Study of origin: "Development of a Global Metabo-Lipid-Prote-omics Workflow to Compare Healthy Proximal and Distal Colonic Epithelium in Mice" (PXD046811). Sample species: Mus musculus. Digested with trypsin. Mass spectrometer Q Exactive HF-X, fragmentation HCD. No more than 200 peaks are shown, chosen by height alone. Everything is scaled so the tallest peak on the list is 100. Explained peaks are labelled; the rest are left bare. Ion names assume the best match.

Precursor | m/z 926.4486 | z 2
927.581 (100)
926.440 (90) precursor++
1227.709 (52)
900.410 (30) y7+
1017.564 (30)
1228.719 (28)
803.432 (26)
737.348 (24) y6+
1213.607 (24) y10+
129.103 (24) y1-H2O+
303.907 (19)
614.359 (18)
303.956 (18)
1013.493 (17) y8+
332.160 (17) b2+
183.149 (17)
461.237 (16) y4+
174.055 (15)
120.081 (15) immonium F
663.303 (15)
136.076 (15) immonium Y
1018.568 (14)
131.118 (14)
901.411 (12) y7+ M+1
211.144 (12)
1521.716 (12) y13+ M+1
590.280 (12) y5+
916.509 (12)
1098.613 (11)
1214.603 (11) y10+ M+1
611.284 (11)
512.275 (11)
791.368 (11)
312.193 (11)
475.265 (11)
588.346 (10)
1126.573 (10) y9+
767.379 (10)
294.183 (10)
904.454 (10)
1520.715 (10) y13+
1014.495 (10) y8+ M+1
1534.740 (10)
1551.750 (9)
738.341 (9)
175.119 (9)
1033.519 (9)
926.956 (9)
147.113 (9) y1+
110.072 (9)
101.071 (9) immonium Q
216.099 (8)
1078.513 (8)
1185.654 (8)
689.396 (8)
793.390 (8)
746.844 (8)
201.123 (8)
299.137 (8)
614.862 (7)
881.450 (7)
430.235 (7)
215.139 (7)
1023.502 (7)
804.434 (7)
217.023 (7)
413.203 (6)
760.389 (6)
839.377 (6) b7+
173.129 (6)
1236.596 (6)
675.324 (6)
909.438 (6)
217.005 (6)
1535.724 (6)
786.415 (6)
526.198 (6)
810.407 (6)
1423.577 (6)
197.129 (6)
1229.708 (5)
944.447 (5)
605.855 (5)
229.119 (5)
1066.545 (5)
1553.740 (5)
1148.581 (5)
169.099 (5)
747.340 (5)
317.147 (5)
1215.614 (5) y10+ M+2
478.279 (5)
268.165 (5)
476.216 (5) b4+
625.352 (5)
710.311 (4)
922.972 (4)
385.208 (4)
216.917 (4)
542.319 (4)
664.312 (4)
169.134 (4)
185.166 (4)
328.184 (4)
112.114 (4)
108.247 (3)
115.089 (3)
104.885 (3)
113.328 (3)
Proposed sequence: LW[Dioxidation]SGYSLLYFEGQEK
Probability: 90%
Molecular formula: C87H122N18O27
Calculated mass: 1850.8727 Da
Explained intensity: 31%
Cleavages seen: 10 of 14
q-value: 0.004
From protein: Collagen alpha-2(IV) chain (Col4a2, P08122)
Residues: 1506-1520
Neutral mass: 1850.883 Da
Order not fixed by the main ion series: L1-W2, S3-G4, G12-E14